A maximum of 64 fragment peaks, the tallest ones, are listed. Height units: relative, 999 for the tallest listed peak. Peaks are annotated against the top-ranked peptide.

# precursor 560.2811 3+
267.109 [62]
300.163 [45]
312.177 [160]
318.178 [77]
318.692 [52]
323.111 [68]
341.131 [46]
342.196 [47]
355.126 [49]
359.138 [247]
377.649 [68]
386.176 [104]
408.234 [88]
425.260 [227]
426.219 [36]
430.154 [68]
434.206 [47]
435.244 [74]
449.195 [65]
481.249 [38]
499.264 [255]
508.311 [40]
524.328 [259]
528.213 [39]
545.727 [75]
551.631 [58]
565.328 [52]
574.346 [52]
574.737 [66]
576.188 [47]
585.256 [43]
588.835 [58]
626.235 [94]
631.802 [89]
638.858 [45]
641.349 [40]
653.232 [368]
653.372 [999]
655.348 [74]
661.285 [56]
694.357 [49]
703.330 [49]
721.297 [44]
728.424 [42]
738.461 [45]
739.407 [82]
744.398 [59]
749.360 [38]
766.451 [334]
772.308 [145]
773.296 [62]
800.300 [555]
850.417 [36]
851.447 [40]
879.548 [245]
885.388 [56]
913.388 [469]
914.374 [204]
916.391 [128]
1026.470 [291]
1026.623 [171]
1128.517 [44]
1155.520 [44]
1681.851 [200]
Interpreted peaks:
y2 +HR 312.177
y3 +I 425.260
y4 +V 524.328
y5 +E 653.372
y6 +L 766.451
y7 +I 879.548
y8 +F 1026.623
b6 653.232
b7 +F 800.300
b8 +I 913.388
b9 +L 1026.470
b10 +E 1155.520
y3-NH3 408.234
a7 772.308
a8 885.388
int EH 267.109
ID: C[Pyro-carbamidomethyl]SGVEHFILEVIHR
Assignment confidence: fair
Alternative assignments: none found
Neutral mass: 1677.821 Da

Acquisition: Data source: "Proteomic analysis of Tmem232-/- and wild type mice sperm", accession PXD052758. The origin of the sample is Mus musculus. Sample conditions: material: sperm from caudal epididymis; time: 8 weeks old; multiplexed genotypes: Tmem232 knockout and wild type. Protease for the digest: trypsin. The instrument was timsTOF Pro. Fragment m/z values are singly charged equivalents where a charge could be assigned, and as recorded otherwise.